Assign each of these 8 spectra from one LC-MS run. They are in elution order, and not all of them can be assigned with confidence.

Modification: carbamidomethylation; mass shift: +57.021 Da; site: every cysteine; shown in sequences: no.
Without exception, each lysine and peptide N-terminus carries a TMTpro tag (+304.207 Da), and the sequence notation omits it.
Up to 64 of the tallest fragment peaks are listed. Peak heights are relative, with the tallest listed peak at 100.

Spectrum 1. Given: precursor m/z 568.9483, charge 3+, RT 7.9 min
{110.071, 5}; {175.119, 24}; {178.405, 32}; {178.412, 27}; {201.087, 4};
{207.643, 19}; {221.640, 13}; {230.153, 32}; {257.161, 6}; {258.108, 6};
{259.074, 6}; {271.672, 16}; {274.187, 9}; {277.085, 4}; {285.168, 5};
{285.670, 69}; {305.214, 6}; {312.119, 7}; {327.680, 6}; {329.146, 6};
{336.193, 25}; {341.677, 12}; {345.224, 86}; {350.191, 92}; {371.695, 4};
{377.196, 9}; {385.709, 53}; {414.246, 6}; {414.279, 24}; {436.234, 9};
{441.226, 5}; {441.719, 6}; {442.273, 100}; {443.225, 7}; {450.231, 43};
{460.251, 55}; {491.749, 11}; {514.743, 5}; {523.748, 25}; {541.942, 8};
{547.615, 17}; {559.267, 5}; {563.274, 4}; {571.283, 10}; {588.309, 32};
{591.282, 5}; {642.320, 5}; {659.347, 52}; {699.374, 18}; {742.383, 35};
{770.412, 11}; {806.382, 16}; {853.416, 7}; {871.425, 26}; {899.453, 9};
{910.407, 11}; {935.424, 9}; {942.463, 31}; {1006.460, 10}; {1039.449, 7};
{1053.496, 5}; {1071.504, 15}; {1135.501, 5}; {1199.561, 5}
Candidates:
1. HQEAEM[Oxidation]AQN[Deamidated]AVR, probability 0.99
Matched peaks: 110.071 [imm H], 175.119 [y1], 201.087 [int EA], 221.640 [b1 2+], 257.161 [y2-NH3], 258.108 [int QE], 259.074 [int EM[Oxidation]-H2O], 274.187 [y2], 277.085 [int EM[Oxidation]], 285.670 [b2 2+], 305.214 [intact tag], 329.146 [int QEA], 341.677 [b3-NH3 2+], 345.224 [y3], 350.191 [b3 2+], 377.196 [b4-NH3 2+], 385.709 [b4 2+], 414.279 [a1], 441.226 [b5-H2O 2+], 441.719 [b5-NH3 2+], 442.273 [b1], 443.225 [y4-NH3], 450.231 [b5 2+], 460.251 [y4], 514.743 [b6-H2O 2+], 523.748 [b6 2+], 547.615 [precursor-CH4SO 3+], 559.267 [b7 2+], 563.274 [precursor-NH3 3+], 571.283 [y5-NH3], 588.309 [y5], 642.320 [y6-NH3], 659.347 [y6], 699.374 [b3], 742.383 [y7-CH4SO], 770.412 [b4], 806.382 [y7], 871.425 [y8-CH4SO], 899.453 [b5], 935.424 [y8], 942.463 [y9-CH4SO], 1006.460 [y9], 1071.504 [y10-CH4SO], 1135.501 [y10], 1199.561 [y11-CH4SO]

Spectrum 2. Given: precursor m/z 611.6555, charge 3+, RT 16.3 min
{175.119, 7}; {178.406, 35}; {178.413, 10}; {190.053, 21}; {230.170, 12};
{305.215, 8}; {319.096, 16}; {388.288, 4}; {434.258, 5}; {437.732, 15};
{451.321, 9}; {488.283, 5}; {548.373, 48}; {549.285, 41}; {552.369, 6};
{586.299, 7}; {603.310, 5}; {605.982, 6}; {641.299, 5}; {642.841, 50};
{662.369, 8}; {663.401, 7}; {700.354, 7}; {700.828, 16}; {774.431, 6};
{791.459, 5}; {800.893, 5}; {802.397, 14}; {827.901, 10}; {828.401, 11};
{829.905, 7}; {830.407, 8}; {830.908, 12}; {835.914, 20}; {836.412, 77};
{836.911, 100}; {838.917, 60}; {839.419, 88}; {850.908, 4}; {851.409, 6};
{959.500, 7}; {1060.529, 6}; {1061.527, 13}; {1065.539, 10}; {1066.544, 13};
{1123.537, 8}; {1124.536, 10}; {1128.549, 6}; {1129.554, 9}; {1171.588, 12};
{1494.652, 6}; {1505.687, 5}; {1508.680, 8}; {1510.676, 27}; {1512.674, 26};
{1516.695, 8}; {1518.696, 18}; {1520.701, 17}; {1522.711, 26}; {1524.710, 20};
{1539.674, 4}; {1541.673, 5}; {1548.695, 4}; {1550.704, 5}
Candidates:
1. EDLPAENGETK + a sodium ion in place of a proton (+21.982 Da) (site open), probability 0.90
Matched peaks: 305.215 [intact tag], 434.258 [b1], 437.732 [y5 2+], 451.321 [y1], 549.285 [b2], 552.369 [y2], 586.299 [y8 2+], 605.982 [precursor-NH3 3+], 642.841 [y9 2+], 662.369 [b3], 700.354 [y10 2+], 959.500 [b6], 1171.588 [y8]

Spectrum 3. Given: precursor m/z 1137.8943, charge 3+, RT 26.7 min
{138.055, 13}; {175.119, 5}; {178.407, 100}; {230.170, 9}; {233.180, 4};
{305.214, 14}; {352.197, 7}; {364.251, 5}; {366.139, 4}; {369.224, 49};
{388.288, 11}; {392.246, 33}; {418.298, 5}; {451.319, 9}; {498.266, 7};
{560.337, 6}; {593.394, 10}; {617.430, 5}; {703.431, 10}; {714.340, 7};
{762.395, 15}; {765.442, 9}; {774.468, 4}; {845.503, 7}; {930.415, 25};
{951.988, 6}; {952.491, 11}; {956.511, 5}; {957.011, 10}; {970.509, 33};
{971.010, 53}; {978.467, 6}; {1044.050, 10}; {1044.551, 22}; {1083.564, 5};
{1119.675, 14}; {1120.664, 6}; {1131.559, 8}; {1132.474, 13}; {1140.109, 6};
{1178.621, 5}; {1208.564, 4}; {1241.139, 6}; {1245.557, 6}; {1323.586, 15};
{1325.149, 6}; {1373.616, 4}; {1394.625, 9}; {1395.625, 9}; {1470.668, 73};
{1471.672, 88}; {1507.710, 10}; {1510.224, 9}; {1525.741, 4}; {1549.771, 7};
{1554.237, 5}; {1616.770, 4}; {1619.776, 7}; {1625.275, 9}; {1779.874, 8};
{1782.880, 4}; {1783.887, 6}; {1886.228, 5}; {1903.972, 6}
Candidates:
1. SPASDSETEDALKPQISDSESEEPPR as its M+2 isotope, probability 0.75
2. SPASDSETEDALKPQ[Deamidated]ISDSESEEPPR as its M+1 isotope, probability 0.20
The extra dalton could be deamidation or an isotope peak.
Matched peaks, taking the likeliest candidate: 175.119 [y1], 305.214 [intact tag], 352.197 [y3-NH3], 364.251 [a1], 369.224 [y3], 392.246 [b1], 498.266 [y4], 560.337 [b3], 617.430 [int ALK], 714.340 [y6], 762.395 [b5], 930.415 [y8], 951.988 [y14 2+], 952.491 [y14 2+ 13C], 970.509 [b13 2+], 971.010 [b13 2+ 13C], 978.467 [b7], 1044.050 [y16 2+], 1044.551 [y16 2+ 13C], 1131.559 [precursor-NH3 3+], 1132.474 [y10], 1208.564 [b9], 1245.557 [y11], 1323.586 [b10], 1373.616 [y12], 1394.625 [b11], 1395.625 [b11 13C], 1470.668 [y13], 1471.672 [y13 13C], 1507.710 [b12]

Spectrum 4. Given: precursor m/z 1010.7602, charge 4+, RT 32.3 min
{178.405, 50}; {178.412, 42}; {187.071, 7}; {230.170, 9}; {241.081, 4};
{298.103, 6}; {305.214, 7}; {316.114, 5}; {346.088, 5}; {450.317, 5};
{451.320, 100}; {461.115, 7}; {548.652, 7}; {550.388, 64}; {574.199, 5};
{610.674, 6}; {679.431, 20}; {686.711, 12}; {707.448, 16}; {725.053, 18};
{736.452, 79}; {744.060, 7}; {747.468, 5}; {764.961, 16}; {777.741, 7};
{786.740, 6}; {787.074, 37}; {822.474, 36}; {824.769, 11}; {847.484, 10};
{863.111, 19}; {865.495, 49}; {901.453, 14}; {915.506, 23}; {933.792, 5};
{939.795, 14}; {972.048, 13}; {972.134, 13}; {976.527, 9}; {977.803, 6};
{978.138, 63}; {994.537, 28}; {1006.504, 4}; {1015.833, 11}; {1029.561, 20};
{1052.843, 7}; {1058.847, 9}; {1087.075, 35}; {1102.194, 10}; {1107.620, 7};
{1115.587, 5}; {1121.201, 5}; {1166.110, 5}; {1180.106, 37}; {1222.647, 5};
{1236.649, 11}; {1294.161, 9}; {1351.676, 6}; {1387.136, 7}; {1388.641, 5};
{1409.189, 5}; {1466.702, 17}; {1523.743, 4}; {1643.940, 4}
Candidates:
1. KKEDDDGEIDDGEIDDDDLEEGEVK as its M+1 isotope, probability 0.99
Matched peaks: 187.071 [int GE], 298.103 [int EEG-H2O], 305.214 [intact tag], 316.114 [int EEG], 346.088 [int DDD], 451.320 [y1], 461.115 [int DDDD], 548.652 [b6 3+], 550.388 [y2], 610.674 [b8 3+], 679.431 [y3], 686.711 [b10 3+], 707.448 [b4 2+], 725.053 [b11 3+], 736.452 [y4], 744.060 [b12 3+], 764.961 [b5 2+], 787.074 [b13 3+], 822.474 [b6 2+], 824.769 [b14 3+], 847.484 [y5-H2O], 863.111 [b15 3+], 865.495 [y5], 901.453 [b16 3+], 915.506 [b8 2+], 939.795 [b17 3+], 972.048 [b9 2+], 976.527 [y6-H2O], 978.138 [b18 3+], 994.537 [y6], 1015.833 [b19 3+], 1029.561 [b10 2+], 1058.847 [b20 3+], 1087.075 [b11 2+], 1107.620 [y7], 1115.587 [b12 2+], 1180.106 [b13 2+], 1222.647 [y8], 1236.649 [b14 2+], 1294.161 [b15 2+], 1351.676 [b16 2+], 1409.189 [b17 2+], 1466.702 [b18 2+], 1643.940 [b6]

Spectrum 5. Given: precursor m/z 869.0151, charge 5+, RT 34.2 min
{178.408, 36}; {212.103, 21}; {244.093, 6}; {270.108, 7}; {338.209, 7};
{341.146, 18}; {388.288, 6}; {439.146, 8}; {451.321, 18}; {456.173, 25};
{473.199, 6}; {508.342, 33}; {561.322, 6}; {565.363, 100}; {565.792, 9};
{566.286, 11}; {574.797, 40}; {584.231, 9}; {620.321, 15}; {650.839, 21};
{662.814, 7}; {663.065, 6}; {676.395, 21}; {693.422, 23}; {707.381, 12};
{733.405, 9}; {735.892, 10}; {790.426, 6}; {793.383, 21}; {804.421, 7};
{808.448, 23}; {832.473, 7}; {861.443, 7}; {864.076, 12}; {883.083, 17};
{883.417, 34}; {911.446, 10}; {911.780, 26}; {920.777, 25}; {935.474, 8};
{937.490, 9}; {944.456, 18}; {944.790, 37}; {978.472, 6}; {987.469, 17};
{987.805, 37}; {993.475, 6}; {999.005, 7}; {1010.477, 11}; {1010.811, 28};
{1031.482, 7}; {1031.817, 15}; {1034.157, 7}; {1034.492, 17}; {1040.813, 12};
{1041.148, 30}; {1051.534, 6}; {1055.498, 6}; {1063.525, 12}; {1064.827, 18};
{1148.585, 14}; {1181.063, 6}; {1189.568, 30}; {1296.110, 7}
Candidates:
1. EADLVTTHELGHNFGAEHDPDGLAECAPNEDQGGK as its M+2 isotope, probability 0.99
Matched peaks: 212.103 [int PN], 244.093 [int NE], 270.108 [int PDG], 341.146 [int PNE], 451.321 [y1], 456.173 [int PNED], 508.342 [y2], 565.363 [y3], 565.792 [y8-H2O 2+], 566.286 [y8-NH3 2+], 574.797 [y8 2+], 584.231 [int PNEDQ], 620.321 [b3], 650.839 [b9 2+], 676.395 [y4-NH3], 693.422 [y4], 707.381 [b10 2+], 733.405 [b4], 735.892 [b11 2+], 793.383 [b19 3+], 804.421 [b12 2+], 808.448 [y5], 832.473 [b5], 861.443 [b13 2+], 864.076 [b21 3+], 883.083 [b22 3+], 883.417 [b22 3+ 13C], 920.777 [b23 3+], 937.490 [y6], 944.456 [b24 3+], 944.790 [b24 3+ 13C], 987.469 [b25 3+], 987.805 [b25 3+ 13C], 999.005 [b16 2+], 1040.813 [b26 3+], 1041.148 [b26 3+ 13C], 1051.534 [y7], 1063.525 [b17 2+], 1148.585 [y8], 1181.063 [b19-NH3 2+], 1189.568 [b19 2+]

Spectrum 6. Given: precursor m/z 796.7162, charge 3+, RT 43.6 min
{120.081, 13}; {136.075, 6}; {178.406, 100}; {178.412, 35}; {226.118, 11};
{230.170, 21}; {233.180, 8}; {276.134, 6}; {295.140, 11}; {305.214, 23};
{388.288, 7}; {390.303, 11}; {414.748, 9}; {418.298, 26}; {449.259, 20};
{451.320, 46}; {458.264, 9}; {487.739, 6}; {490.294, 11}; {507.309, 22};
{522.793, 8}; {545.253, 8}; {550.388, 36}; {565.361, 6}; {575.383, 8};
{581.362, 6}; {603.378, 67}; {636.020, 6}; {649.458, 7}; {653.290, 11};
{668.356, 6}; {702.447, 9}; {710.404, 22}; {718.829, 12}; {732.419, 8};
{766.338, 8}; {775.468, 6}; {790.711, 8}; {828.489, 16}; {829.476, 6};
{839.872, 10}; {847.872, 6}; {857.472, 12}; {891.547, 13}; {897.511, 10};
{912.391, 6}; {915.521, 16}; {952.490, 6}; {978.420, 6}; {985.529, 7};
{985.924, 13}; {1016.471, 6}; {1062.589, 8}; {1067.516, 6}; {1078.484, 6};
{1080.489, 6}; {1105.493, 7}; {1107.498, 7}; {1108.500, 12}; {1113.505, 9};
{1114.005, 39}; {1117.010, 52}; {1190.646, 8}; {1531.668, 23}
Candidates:
1. IYEFPETDDEEENK, carrying a sodium ion in place of a proton (+21.982 Da) at an undetermined site, probability 0.90
Matched peaks: 120.081 [imm F], 136.075 [imm Y], 305.214 [intact tag], 390.303 [a1], 418.298 [b1], 451.320 [y1], 487.739 [y5 2+], 545.253 [y6 2+], 565.361 [y2], 581.362 [b2], 653.290 [y8 2+], 710.404 [b3], 766.338 [y10 2+], 790.711 [precursor-H2O 3+], 829.476 [a4], 839.872 [y11 2+], 857.472 [b4], 985.924 [y13 2+], 1531.668 [y10]

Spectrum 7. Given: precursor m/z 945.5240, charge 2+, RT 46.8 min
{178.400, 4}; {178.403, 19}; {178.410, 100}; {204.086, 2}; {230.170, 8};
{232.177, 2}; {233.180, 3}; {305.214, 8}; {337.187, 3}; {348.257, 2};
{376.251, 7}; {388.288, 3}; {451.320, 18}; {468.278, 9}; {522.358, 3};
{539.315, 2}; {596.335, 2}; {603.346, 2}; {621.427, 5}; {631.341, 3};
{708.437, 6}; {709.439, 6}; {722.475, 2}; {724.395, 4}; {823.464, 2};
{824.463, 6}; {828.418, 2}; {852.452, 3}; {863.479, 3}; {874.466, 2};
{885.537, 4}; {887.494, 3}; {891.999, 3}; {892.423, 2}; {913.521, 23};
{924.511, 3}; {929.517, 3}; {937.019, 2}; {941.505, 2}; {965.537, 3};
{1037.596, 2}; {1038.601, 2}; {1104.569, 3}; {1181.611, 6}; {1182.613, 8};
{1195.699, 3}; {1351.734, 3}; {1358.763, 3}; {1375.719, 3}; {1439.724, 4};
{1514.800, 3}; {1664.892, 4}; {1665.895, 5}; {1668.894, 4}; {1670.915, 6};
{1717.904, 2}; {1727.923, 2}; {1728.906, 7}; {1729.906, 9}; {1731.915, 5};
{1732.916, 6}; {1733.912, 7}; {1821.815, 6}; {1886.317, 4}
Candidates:
1. AYGQQLTDWAK as its M+1 isotope, probability 0.99
Matched peaks: 305.214 [intact tag], 348.257 [a1], 376.251 [b1], 451.320 [y1], 522.358 [y2], 539.315 [b2], 596.335 [b3], 708.437 [y3], 709.439 [y3 13C], 724.395 [b4], 823.464 [y4], 824.463 [a5], 852.452 [b5], 924.511 [y5], 965.537 [b6], 1037.596 [y6], 1038.601 [y6 13C], 1181.611 [b8], 1182.613 [b8 13C]

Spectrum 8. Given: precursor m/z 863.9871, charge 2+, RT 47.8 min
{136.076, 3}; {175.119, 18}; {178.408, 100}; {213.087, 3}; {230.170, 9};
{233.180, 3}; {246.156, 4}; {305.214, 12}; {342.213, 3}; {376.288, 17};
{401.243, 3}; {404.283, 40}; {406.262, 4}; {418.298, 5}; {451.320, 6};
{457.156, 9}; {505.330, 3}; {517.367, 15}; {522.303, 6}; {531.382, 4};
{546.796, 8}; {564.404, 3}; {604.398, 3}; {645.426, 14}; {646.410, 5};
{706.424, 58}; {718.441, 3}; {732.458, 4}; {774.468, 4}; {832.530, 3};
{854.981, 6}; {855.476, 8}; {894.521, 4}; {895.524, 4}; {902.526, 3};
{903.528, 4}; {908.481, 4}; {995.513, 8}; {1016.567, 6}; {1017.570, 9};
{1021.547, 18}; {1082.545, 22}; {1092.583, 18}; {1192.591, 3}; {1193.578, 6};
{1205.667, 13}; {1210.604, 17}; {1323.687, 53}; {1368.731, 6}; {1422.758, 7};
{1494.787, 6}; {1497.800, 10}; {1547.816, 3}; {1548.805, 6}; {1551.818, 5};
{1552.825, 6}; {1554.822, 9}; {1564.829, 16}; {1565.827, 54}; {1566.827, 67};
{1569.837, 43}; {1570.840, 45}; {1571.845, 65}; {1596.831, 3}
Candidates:
1. VLQSSSDAIYLAR, probability 0.99
Matched peaks: 136.076 [imm Y], 175.119 [y1], 246.156 [y2], 305.214 [intact tag], 342.213 [y3-NH3], 376.288 [a1], 404.283 [b1], 517.367 [b2], 522.303 [y4], 645.426 [b3], 706.424 [y6], 732.458 [b4], 854.981 [precursor-H2O 2+], 855.476 [precursor-NH3 2+], 908.481 [y8], 995.513 [y9], 1021.547 [b7], 1082.545 [y10], 1092.583 [b8], 1192.591 [y11-H2O], 1193.578 [y11-NH3], 1205.667 [b9], 1210.604 [y11], 1323.687 [y12], 1368.731 [b10]

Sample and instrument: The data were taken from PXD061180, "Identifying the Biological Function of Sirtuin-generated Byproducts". Sample source (organism): Homo sapiens. Recorded for this sample: strain: HCT116; material: cell lysate; extract: soluble fraction after 48-58 °C heat gradient; multiplexed treatments: water control, O-acetyl-ADP-ribose, ADP-ribose, nicotinamide, NAD, AMP (1 mM each). Protease for the digest: trypsin. Which instrument and fragmentation? Orbitrap Fusion Lumos and HCD.